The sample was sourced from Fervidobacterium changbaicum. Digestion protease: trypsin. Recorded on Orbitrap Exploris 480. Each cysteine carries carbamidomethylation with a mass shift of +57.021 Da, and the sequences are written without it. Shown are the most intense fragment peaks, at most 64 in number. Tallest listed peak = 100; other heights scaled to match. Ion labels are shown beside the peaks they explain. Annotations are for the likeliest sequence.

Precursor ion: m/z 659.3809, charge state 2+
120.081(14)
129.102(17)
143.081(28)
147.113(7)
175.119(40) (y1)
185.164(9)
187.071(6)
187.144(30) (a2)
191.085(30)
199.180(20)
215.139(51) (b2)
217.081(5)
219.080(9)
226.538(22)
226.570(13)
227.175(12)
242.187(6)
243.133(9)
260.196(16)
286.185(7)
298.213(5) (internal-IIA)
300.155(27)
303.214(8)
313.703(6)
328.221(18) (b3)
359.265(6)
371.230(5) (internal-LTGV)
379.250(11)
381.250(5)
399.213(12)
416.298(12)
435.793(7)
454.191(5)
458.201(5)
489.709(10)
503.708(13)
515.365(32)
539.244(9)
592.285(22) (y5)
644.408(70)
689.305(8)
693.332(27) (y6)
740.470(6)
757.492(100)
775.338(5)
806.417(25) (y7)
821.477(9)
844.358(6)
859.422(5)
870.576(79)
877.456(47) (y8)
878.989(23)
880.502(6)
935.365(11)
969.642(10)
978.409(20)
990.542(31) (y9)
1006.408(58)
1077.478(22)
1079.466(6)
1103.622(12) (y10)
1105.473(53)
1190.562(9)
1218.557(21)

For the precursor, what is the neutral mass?
Taking the proton mass 1.00728 off the m/z and then multiplying by 2 gives 1316.747 Da.

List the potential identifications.
TLIIALTGVCTR (99%)

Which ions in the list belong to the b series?
b2 and b3.

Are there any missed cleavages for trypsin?
Count: 0.